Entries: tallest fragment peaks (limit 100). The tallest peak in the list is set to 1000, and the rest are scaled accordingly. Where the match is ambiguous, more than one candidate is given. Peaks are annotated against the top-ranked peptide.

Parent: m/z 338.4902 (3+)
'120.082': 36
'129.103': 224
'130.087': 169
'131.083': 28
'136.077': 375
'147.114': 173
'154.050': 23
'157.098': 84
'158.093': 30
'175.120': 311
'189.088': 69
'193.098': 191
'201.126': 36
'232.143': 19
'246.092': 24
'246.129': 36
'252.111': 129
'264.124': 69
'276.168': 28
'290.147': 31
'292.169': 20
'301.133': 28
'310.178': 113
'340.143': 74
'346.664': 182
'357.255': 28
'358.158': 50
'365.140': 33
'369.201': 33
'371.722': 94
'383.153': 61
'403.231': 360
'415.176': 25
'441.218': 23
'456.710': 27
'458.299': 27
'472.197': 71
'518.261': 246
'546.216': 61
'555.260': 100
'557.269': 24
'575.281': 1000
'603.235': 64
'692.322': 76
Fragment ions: y1 +K 147.11 | y2 +Y 310.18 | y3 +M 441.22 | y4 +N 555.26 | y5 +H 692.32 | y5 2+ 346.66 | y7 2+ +GY 456.71 | y1-H2O 129.10 | y1-NH3 130.09 | y2-H2O 292.17 | a2 131.08 | internal HNM 383.15 | internal YHN 415.18 | internal GYHN 472.20 | internal YHNM 546.22 | imm Y 136.08
Candidate: TGYHNMYK (99%)
PTMs: none; Precursor error: +5.0 ppm; Neutral mass: 1012.449 Da; Residues the ladder does not order: G2-Y3

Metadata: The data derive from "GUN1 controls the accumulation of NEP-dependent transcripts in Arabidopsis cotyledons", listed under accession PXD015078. The sample was prepared from Arabidopsis thaliana. Conditions of this sample: strain: Col-0; genotype: wild type; material: seedlings (cotyledons); treatment: lincomycin; time: 6 days after sowing; extract: soluble protein fraction. Proteins were proteolysed with trypsin. The experiment used Q Exactive as its mass spectrometer.